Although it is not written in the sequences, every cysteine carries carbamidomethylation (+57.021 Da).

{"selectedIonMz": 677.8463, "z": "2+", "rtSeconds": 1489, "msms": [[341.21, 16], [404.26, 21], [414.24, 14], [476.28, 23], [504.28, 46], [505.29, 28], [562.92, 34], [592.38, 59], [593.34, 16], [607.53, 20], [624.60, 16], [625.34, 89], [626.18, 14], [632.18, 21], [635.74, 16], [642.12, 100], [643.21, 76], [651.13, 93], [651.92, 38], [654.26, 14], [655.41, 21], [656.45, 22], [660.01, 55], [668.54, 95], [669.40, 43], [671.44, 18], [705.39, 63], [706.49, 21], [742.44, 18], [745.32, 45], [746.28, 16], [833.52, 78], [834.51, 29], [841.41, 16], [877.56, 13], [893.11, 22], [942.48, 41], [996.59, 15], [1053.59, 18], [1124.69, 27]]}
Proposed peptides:
1. ETAGYQLSTSLGK (99%)
Mods: none; Molecular formula: C58H95N15O22; Calculated mass: 1353.6776 Da; Mass error: +0.3 ppm; Intensity explained: 40%; Bonds covered: 8 of 12; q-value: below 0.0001; Neutral mass: 1353.678 Da
Annotated peaks:
ion	m/z
b4-H2O	341.21
y4	404.26
b5-H2O	504.28
y5	505.29
y11++	562.92
y6	592.38
y6 iso1	593.34
prec-H2O++	668.54
y7	705.39
y7 iso1	706.49
y8	833.52
y8 iso1	834.51
y9	996.59
y10	1053.59
y11	1124.69

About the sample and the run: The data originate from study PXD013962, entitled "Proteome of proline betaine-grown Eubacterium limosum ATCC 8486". Sample organism: Eubacterium limosum. Recorded for this sample: strain: ATCC 8486; material: cells; medium: defined medium with 50 mM proline betaine; treatment: growth substrate proline betaine. Digestion enzyme: trypsin. Instrument used: Orbitrap Fusion. MS2 resolution: low (0.5 m/z tolerance).